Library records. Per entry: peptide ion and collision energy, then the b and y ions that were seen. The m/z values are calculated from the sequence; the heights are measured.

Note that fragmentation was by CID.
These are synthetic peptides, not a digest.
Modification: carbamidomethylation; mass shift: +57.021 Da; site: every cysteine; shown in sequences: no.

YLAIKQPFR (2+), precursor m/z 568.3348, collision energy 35
175.119   4 y1;
277.155   44 b2;
338.200   12 y5(2+);
348.192   55 b3;
394.742   6 y6(2+);
419.240   46 y3;
430.261   75 y7(2+);
461.276   12 b4;
486.803   25 y8(2+);
547.299   76 y4;
589.371   4 b5;
675.394   100 y5;
717.429   18 b6;
788.478   40 y6;
859.515   65 y7;
961.551   5 b8;
972.599   1 y8

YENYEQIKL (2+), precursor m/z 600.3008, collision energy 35
251.173   3 y4(2+);
260.197   35 y2;
293.113   35 b2;
373.281   12 y3;
397.226   3 y6(2+);
407.156   15 b3;
454.248   12 y7(2+);
501.340   22 y4;
518.769   3 y8(2+);
534.753   55 b8(2+);
570.219   22 b4;
630.382   28 y5;
699.262   7 b5;
793.445   25 y6;
827.321   13 b6;
907.488   100 y7;
940.405   45 b7;
1036.531   10 y8;
1068.500   5 b8

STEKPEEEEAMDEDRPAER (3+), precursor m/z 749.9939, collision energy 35
314.680   4 y5(2+);
372.193   1 y6(2+);
436.715   3 y7(2+);
472.251   3 y4;
543.277   3 b5;
595.267   5 y10(2+);
628.353   4 y5;
659.788   5 y11(2+);
672.320   2 b6;
724.310   4 y12(2+);
788.831   3 y13(2+);
853.352   2 y14(2+);
872.422   2 y7;
888.865   2 b15(2+);
901.879   100 y15(2+);
965.926   7 y16(2+);
1030.447   3 y17(2+);
1037.431   3 b18(2+);
1620.622   1 b14

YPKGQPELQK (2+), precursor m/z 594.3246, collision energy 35
261.123   4 b2;
275.171   2 y2;
371.708   2 y6(2+);
388.255   6 y3;
389.218   8 b3;
446.240   2 b4;
457.243   2 b8(2+);
464.267   100 y8(2+);
512.793   41 y9(2+);
521.272   2 b9(2+);
574.298   12 b5;
614.351   22 y5;
742.409   2 y6;
799.431   38 y7;
800.394   20 b7;
913.478   8 b8;
927.526   14 y8;
1024.579   2 y9;
1041.536   9 b9

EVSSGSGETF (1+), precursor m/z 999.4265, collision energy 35
316.150   2 b3;
396.177   2 y3;
453.198   1 y4;
460.204   3 b5;
540.230   8 y5;
547.236   10 b6;
597.251   28 y6;
604.257   9 b7;
684.284   46 y7;
733.300   67 b8;
771.316   100 y8;
834.348   68 b9;
870.384   2 y9

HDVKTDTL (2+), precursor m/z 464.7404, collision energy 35
233.150   30 y2;
253.093   82 b2;
291.156   3 b5(2+);
348.669   48 b6(2+);
352.162   23 b3;
396.211   3 y7(2+);
399.193   100 b7(2+);
449.224   5 y4;
480.257   13 b4;
577.319   21 y5;
581.304   8 b5;
676.388   85 y6;
696.331   51 b6;
791.415   75 y7;
797.379   7 b7

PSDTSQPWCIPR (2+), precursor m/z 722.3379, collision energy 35
272.172   9 y2;
300.119   5 b3;
385.256   6 y3;
401.167   6 b4;
488.199   3 b5;
545.286   8 y4;
616.257   21 b6;
713.310   12 b7;
731.366   4 y5;
828.419   100 y6;
899.389   2 b8;
956.477   13 y7;
1043.509   11 y8;
1059.420   3 b9;
1144.557   5 y9;
1172.504   9 b10;
1259.584   4 y10;
1346.616   2 y11

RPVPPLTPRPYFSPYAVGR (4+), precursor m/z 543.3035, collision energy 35
225.645   2 b4(2+);
232.140   4 y2;
254.161   1 b2;
274.171   2 b5(2+);
331.209   64 y3;
353.230   2 b3;
375.201   12 y7(2+);
381.237   11 b7(2+);
402.246   24 y4;
470.582   2 y12(3+);
474.607   2 b12(3+);
503.617   15 b13(3+);
504.265   6 y13(3+);
507.814   1 b9(2+);
530.267   15 y9(2+);
565.309   15 y5;
590.323   10 b15(3+);
614.002   21 b16(3+);
637.872   7 b11(2+);
639.684   3 y17(3+);
647.024   7 b17(3+);
660.419   3 b6;
662.362   20 y6;
705.370   12 y12(2+);
711.406   33 b12(2+);
749.394   2 y7;
754.922   100 b13(2+);
755.894   32 y13(2+);
761.467   1 b7;
860.962   1 y15(2+);
884.980   5 b15(2+);
920.499   4 b16(2+)